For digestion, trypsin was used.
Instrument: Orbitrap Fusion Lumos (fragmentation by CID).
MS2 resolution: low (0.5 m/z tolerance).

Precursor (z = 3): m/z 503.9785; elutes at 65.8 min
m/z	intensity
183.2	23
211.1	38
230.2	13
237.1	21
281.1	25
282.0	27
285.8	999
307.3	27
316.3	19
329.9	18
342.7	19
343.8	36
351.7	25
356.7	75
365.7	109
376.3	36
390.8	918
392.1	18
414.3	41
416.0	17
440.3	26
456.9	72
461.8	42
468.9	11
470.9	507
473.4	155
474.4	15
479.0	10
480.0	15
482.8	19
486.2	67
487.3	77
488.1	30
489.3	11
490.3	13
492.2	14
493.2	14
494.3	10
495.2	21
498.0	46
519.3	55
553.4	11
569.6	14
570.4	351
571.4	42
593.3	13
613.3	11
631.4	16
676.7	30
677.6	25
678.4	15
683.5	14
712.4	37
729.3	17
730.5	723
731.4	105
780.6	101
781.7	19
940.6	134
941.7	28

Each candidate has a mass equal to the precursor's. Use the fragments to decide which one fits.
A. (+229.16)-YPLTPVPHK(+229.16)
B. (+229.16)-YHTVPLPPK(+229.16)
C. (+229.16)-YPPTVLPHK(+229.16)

B, (+229.16)-YHTVPLPPK(+229.16).

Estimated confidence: 99%
Peak identities: 285.8: y3++ | 390.8: y5++ | 730.5: b4 | 470.9: b6++ | 570.4: y3 | 473.4: y2 | 940.6: b6 | 365.7: b4++ | 731.4: b4 iso1 | 780.6: y5 | 356.7: b4-H2O++ | 519.3: b7++ | 461.8: b6-H2O++ | 571.4: y3 iso1 | 414.3: b5++ | 712.4: b4-H2O | 376.3: y1 | 941.7: b6 iso1 | 440.3: y6++ | 781.7: y5 iso1 | 474.4: y2 iso1 | 683.5: y4